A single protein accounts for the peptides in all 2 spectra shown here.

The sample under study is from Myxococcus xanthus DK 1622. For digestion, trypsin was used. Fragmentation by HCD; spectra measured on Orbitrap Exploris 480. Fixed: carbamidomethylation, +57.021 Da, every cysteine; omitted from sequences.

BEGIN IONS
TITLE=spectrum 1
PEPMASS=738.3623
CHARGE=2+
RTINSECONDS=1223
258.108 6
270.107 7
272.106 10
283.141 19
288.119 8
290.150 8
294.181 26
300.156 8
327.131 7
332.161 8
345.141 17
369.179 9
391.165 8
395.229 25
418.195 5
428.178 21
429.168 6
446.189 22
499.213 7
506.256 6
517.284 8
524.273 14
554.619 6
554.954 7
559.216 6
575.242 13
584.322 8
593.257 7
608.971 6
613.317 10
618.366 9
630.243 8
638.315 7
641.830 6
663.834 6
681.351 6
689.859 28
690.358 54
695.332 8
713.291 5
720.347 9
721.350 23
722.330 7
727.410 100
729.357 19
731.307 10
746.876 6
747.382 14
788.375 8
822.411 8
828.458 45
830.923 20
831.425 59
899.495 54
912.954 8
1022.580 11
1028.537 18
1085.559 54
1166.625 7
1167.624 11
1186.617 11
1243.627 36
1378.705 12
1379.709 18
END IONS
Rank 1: MTGTGEATPLNIDR 99%
What each peak is:
internal-GEA 258.108
internal-TGE-H2O 270.107
b3-H2O 272.106
internal-TGE 288.119
internal-GTGE 345.141
b4 391.165
y9-NH3^2 506.256
b6-H2O 559.216
y12-H2O^2 613.317
y13-H2O^2 663.834
y6 727.410
precursor-H2O^2 729.357
b8-H2O 731.307
y7 828.458
y8 899.495
y9 1028.537
y10 1085.559
y11 1186.617
y12 1243.627

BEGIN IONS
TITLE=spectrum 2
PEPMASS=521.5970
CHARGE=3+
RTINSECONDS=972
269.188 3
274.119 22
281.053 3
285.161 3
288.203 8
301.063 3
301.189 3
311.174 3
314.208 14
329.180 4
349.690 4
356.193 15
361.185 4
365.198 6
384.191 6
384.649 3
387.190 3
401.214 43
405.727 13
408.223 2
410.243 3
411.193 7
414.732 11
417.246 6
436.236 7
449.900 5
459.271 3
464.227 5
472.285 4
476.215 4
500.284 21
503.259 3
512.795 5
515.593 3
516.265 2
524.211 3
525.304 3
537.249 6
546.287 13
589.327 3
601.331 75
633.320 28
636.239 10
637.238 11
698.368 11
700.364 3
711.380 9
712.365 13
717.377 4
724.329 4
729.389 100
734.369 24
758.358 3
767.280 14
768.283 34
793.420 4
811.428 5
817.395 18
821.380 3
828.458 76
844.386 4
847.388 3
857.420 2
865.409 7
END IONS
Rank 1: LKETPEMTSEELR 99%
What each peak is:
y2 288.203
b6^2 349.690
y3 417.246
precursor-H2O^3 515.593
y9-H2O^2 537.249
y4 546.287
y5 633.320
b6 698.368
y6 734.369
y7 865.409

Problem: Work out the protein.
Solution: Uncharacterized protein (MXAN_6698, Q1CXQ8).

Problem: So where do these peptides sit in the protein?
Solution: MTGTGEATPLNIDR (286-299), LKETPEMTSEELR (483-495).

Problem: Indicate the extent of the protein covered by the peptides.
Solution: The coverage comes to 27 of 509 residues, or 5%.